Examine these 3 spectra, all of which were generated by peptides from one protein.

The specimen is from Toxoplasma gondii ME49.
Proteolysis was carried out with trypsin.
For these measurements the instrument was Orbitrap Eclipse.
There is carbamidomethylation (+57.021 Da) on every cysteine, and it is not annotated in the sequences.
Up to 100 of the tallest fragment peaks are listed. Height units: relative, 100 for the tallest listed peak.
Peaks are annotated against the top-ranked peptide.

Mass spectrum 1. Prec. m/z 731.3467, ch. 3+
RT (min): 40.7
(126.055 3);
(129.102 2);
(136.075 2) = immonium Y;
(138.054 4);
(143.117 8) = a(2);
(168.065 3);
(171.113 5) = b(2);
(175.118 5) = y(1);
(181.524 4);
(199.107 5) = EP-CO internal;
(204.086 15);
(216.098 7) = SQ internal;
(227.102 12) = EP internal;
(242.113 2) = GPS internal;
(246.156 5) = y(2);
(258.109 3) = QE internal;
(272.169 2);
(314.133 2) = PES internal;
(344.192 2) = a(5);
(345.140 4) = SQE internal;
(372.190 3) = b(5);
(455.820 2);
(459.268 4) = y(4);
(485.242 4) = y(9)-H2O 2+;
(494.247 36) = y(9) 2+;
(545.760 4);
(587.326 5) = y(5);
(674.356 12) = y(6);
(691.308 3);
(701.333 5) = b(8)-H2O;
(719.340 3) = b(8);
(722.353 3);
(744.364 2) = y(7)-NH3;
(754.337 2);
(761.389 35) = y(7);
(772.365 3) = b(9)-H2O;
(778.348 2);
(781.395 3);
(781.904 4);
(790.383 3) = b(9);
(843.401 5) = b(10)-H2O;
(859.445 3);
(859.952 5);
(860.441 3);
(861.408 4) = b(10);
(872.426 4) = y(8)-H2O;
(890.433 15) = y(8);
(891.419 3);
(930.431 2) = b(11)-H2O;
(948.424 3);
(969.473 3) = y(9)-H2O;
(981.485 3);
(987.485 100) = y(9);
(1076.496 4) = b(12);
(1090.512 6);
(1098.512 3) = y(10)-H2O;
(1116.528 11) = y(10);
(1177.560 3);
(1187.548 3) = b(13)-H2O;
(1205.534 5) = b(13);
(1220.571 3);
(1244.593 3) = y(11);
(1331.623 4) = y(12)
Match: GLSGGPSYAASQEPESSQNVAR
Certainty: secure
Could also be: none found

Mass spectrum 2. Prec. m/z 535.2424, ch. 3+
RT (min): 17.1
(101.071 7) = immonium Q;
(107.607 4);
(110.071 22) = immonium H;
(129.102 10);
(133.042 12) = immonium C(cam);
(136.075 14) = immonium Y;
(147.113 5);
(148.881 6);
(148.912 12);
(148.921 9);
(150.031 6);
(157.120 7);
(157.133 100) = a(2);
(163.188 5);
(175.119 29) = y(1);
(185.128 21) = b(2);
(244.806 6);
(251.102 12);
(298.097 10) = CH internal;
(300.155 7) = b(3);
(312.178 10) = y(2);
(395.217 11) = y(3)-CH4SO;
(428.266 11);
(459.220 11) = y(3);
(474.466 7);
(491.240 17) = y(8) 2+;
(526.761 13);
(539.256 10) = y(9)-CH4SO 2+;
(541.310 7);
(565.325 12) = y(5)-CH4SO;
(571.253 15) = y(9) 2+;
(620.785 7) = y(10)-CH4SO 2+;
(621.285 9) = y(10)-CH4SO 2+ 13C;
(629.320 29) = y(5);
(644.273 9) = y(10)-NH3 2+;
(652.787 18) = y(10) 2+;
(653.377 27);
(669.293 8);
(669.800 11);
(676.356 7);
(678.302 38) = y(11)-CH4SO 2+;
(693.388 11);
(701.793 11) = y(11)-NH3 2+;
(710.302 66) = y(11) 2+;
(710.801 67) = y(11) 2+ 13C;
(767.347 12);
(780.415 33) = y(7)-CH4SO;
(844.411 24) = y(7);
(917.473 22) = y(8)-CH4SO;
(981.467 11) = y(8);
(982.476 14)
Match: ALDYCHSQGIM[+15.9949]HR
Certainty: secure
Could also be: none found

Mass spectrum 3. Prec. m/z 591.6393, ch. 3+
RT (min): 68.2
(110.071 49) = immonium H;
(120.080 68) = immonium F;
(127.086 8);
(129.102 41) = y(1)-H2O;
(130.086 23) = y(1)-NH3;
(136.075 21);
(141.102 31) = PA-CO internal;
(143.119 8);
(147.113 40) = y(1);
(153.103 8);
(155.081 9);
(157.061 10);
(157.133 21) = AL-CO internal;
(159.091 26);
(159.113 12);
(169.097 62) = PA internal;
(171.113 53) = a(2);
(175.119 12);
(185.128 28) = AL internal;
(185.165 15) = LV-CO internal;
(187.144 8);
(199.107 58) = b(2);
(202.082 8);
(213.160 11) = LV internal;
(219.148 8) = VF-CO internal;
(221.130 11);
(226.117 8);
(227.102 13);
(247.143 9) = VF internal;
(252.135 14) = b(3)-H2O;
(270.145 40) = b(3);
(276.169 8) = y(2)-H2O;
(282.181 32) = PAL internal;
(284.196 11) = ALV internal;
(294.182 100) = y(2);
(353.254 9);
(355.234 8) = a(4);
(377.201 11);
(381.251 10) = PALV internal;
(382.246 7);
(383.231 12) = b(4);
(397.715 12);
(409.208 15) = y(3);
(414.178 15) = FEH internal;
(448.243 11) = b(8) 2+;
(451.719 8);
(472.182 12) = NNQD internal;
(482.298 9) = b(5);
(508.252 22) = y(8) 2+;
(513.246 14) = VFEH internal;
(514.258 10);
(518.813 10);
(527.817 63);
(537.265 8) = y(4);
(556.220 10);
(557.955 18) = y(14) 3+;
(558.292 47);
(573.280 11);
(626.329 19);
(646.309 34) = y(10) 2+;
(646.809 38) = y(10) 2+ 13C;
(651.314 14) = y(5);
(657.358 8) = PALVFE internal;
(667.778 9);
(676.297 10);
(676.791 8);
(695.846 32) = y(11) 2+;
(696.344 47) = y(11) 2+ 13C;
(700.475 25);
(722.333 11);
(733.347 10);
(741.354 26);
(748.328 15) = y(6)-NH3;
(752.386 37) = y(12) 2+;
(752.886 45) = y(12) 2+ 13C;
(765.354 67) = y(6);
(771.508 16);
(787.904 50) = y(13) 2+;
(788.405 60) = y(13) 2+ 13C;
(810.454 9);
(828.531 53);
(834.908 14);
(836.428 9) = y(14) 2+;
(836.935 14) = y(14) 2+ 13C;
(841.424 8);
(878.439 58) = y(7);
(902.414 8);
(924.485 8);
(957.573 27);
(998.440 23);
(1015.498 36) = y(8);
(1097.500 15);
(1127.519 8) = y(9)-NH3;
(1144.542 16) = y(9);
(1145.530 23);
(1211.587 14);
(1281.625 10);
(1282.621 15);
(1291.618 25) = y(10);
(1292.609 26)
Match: TPALVFEHINNQDFK
Certainty: secure
Could also be: none found

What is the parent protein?
non-specific serine/threonine protein kinase (TGME49_263070, S8GMD6).

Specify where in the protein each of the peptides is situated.
GLSGGPSYAASQEPESSQNVAR (115-136), TPALVFEHINNQDFK (302-316), ALDYCHSQGIMHR (337-349).

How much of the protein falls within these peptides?
Residues covered: 50; residues in the protein: 539; coverage: 9%.